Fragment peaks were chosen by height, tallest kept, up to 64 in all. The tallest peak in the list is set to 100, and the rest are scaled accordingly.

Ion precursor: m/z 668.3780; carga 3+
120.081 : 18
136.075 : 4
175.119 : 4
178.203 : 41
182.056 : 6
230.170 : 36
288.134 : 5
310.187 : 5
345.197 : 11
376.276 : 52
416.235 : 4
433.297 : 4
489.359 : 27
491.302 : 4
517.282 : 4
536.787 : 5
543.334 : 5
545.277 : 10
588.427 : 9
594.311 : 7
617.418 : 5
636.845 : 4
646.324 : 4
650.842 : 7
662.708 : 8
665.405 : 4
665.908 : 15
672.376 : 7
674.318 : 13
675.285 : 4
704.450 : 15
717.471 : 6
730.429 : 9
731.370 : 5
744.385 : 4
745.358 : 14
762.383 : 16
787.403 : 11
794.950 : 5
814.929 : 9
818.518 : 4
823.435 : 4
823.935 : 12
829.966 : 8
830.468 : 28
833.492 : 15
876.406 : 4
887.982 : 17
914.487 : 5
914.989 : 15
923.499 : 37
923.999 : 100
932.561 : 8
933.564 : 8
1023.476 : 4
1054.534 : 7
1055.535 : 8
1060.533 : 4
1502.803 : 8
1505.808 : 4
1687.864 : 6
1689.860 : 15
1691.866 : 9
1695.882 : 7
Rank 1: [TMT6plex]-DAEEAK[Acetyl]RVESQLK[TMT6plex], probability 90%
Modified residues: a TMT 6/10/11-plex tag on the N-terminus, acetylation on K6 and a TMT 6/10/11-plex tag on K13
Chemical formula: C80[13C]8H149N21[15N]2O29
Monoisotopic mass: 2002.1101 Da
Precursor mass error: +1.1 ppm
Bonds covered: 11 of 12
Organism: Mus musculus
Interpreted peaks:
m/z 230.170: cleaved tag
m/z 345.197: b1
m/z 376.276: y1
m/z 416.235: b2
m/z 489.359: y2
m/z 517.282: a3
m/z 545.277: b3
m/z 617.418: y3
m/z 646.324: a4
m/z 662.708: parent-NH3^3
m/z 665.405: y9^2
m/z 674.318: b4
m/z 704.450: y4
m/z 745.358: b5
m/z 829.966: y12^2
m/z 833.492: y5
m/z 932.561: y6
m/z 933.564: y6 M+1
m/z 1054.534: b7-NH3
m/z 1055.535: b7-NH3 M+1

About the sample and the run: The sample was sourced from Mus musculus. Recorded for this sample: run type: fraction series; material: liver; genotype: Hlcs floxed; time: 24 h fasted; tmt mix: eGFP-injected control and iCre-injected Hlcs liver knockout; fraction: 21. The protein sample was treated with trypsin for digestion. Data were collected with HCD fragmentation on Orbitrap Fusion Lumos.